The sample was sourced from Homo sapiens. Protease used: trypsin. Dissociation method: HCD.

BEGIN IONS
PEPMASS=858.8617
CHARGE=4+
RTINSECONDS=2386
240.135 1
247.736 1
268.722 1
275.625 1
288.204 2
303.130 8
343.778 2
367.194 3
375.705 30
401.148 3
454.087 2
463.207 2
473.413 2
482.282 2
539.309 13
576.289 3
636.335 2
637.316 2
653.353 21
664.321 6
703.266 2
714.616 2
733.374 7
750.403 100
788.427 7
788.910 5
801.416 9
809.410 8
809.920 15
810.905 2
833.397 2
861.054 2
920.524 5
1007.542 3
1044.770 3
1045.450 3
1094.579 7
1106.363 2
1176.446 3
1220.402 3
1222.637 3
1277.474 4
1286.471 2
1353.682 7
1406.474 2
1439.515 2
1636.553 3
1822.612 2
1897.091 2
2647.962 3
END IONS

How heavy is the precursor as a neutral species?
3431.418 Da, obtained as 4 × (m/z − 1.00728).

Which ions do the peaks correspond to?
288.204: y2; 482.282: y4; 539.309: y5; 653.353: y6; 750.403: y7; 375.705: y7++; 920.524: y9; 1007.542: y10; 1094.579: y11; 1222.637: y12; 1353.682: y13; 303.130: b3; 703.266: b7; 1176.446: b11; 1406.474: b13; 1636.553: b15; 1822.612: b17; 733.374: y7-NH3; 367.194: y7-NH3++; 401.148: internal-PMGD; 463.207: internal-PNGGH; 576.289: internal-PNGGHI

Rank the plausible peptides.
SNTPMGDKDDDDDDDADEKMQSSGIPNGGHIR
P(correct): 99%
Other possibilities: none

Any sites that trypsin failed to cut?
Cleavage did not occur after K8 and K19; the total is 2.

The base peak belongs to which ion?
That's y7 at m/z 750.403, in other words the last 7 residues (PNGGHIR), charge 1+.